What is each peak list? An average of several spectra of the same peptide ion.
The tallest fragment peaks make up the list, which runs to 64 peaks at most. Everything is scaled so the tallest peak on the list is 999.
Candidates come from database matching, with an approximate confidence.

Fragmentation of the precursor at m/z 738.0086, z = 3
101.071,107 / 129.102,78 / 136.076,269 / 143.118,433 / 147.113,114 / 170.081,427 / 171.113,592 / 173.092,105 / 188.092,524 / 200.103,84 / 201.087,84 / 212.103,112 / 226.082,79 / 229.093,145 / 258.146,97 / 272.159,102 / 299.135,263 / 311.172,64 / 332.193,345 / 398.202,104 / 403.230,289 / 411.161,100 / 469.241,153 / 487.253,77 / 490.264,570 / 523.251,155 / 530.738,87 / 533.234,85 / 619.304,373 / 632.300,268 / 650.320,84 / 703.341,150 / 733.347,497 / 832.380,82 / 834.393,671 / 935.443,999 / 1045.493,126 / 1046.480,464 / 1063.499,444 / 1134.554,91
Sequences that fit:
- VATGSAYAENNAQTTNESAGQK: 99%
Chemical formula: C89H142N28O38
Cleavages seen: 13 of 21
Protein match: Osmotically-inducible protein Y (osmY, P0AFH8)
Protein positions: 21-42
Species: Escherichia coli
Order not fixed by the main ion series: V1-A2, G4-A6, A8-A12, G20-Q21
Peak assignments: y1 +K at 147.113; y3 +GQ at 332.193; y4 +A at 403.230; y5 +S at 490.264; y6 +E at 619.304; y7 +N at 733.347; y8 +T at 834.393; y9 +T at 935.443; y10 +Q at 1063.499; b2 +VA at 171.113; b3 +T at 272.159; b6 +GSA at 487.253; b7 +Y at 650.320; y1-H2O at 129.102; y2-NH3 at 258.146; y10-H2O at 1045.493; y10-NH3 at 1046.480; y10-H2O²⁺ at 523.251; b4-H2O at 311.172; b5-H2O at 398.202; b6-H2O at 469.241; b7-H2O at 632.300; b8-H2O at 703.341; b9-H2O at 832.380; a2 at 143.118; int. AT at 173.092; int. AQ at 200.103; int. AE at 201.087; int. NN at 229.093; imm(Q) at 101.071; imm(Y) at 136.076

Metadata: The sample was taken from Escherichia coli. Fragmentation: HCD.